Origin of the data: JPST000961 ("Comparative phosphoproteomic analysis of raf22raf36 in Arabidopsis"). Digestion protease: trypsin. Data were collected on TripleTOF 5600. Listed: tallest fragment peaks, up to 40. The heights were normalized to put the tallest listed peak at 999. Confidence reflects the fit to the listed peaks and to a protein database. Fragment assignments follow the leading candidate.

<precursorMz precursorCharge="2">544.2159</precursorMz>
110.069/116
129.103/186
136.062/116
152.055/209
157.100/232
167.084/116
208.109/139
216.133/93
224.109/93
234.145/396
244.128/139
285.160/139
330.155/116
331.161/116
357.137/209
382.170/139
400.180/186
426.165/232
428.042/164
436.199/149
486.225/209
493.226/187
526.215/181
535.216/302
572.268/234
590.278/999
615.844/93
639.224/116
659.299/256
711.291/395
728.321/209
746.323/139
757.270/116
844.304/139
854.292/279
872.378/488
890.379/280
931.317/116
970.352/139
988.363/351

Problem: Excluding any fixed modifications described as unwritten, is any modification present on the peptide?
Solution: Yes. On the peptide: phosphorylation on S5.

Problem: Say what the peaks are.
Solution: 234.145 = y2 +SK, 436.199 = y4 +SD, 493.226 = y5 +G, 590.278 = y6 +P, 757.270 = y7 +S[Phospho], 844.304 = y8 +S, 988.363 = y10 +GS, 157.100 = b2 +VG, 244.128 = b3 +S, 331.161 = b4 +S, 854.292 = b9, 572.268 = y6-H2O, 659.299 = y7-H3PO4, 330.155 = y7-H3PO4^2, 746.323 = y8-H3PO4, 890.379 = y10-H3PO4, 970.352 = y10-H2O, 400.180 = b5-H3PO4, 129.103 = a2, 216.133 = a3, 535.216 = prec-H2O^2

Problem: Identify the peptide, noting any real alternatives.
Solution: VGSSS[Phospho]PGSDSK, probability 0.99

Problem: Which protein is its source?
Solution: Transcription factor LUX (LUX, Q9SNB4), residues 94 to 104; number of other genes with the same peptide: 3.

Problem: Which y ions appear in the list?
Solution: y2, y4, y5, y6, y7, y8 and y10.

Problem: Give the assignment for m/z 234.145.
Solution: The ion observed at m/z 234.145 is y2. It represents the last 2 residues (SK), charge 1+.